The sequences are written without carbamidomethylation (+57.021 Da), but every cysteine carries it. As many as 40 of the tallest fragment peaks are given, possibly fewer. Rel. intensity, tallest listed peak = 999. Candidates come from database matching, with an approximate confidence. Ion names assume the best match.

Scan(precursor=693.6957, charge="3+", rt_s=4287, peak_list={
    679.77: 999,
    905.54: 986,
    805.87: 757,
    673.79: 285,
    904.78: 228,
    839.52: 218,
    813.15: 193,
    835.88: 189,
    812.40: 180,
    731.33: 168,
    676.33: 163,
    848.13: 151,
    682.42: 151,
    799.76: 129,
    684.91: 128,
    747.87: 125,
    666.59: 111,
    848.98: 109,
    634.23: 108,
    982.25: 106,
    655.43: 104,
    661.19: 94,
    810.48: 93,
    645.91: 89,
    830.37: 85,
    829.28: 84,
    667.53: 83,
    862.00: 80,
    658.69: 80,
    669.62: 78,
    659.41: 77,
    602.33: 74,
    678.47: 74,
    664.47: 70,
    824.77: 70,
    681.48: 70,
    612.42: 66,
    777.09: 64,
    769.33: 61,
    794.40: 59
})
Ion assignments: 666.59 y11++ | 731.33 b6-NH3 or y12++ | 812.40 y13++ | 848.13 y14++
Call: VK[Carbamyl]NAYEESLDQLETLKR
Chance of being right: 65%
Close rivals: [Carbamyl]-VKNAYEESLDQLETLKR - 20%
Observed mass: 2078.065 Da

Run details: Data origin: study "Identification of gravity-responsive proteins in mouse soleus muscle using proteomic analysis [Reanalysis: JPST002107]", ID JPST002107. Sample origin: Mus musculus. Experimental condition: strain: C57BL/6J; material: soleus muscle; treatment: hindlimb unloading. Cleaved with trypsin. Data acquired on LTQ Orbitrap Elite. Fragment m/z values are accurate only to about 0.5.